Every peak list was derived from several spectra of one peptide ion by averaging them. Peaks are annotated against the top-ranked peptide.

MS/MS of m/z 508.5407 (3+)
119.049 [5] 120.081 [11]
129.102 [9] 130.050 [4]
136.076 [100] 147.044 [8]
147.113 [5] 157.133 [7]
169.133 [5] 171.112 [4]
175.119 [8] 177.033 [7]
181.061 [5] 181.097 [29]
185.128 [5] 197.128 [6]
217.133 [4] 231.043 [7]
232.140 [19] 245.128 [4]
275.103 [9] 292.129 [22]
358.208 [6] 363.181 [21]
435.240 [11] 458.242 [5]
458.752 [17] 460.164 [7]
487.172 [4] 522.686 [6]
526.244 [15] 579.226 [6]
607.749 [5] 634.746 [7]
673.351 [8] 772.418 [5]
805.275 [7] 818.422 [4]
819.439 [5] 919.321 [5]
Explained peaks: [(175.119, "y1"), (232.140, "y2"), (363.181, "y3"), (526.244, "y4"), (292.129, "b2"), (275.103, "b2-NH3"), (458.242, "b4-H2O"), (157.133, "internal-LA-CO"), (185.128, "internal-LA"), (136.076, "immonium Y")]
Putative IDs:
* YQLANC(+305.07)YMGR 99%
Modifications: glutathionylation on C6
Elemental formula: C62H94N18O21S3
Calculated mass: 1522.6003 Da
Bond coverage: 5 of 9
Protein: Fructose-bisphosphate aldolase class 1 (fbaB, P0A991)

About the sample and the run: Sample species: Escherichia coli. Fragmented by HCD.